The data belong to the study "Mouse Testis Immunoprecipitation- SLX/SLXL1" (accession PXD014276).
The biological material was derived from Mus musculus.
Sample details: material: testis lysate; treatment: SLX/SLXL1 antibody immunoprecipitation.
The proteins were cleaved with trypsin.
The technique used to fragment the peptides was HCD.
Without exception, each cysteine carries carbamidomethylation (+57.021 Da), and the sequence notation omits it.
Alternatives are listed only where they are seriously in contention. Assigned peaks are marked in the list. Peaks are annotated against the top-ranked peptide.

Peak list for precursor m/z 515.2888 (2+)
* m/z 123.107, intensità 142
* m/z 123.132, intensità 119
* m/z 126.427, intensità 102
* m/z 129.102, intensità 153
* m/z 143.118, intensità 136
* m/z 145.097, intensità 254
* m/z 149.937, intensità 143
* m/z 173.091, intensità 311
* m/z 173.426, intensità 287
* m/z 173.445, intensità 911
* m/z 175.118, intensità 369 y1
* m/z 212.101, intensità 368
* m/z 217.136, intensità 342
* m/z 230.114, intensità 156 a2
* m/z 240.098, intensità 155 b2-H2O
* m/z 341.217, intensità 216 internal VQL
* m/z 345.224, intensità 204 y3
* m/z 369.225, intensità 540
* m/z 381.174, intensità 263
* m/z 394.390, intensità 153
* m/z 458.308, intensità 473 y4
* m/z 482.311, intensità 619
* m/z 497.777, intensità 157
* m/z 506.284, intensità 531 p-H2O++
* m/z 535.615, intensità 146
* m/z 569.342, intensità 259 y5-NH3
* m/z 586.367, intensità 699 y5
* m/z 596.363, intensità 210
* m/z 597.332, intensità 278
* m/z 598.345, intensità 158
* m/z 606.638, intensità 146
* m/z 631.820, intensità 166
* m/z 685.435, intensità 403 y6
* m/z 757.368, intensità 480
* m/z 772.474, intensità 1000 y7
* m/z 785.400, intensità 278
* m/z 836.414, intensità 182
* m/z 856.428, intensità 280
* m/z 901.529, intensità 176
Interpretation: QESVQLAVR, probability 99%
Modifications: none
Formula: C43H76N14O15
Theoretical neutral mass: 1028.5615 Da
Error: +1.5 ppm
Bond coverage: 6 of 8
Source protein: Tetratricopeptide repeat protein 21B (Ttc21b, Q0HA38)
Location: 1093-1101
Taxon: Mus musculus
Measured neutral mass: 1028.563 Da
Another precursor seems to contribute: TAVCDIPPR (2+, m/z 514.76): b2 173.09, y3 369.23, y4 482.31, y5 597.33, y6 757.37, y7 856.43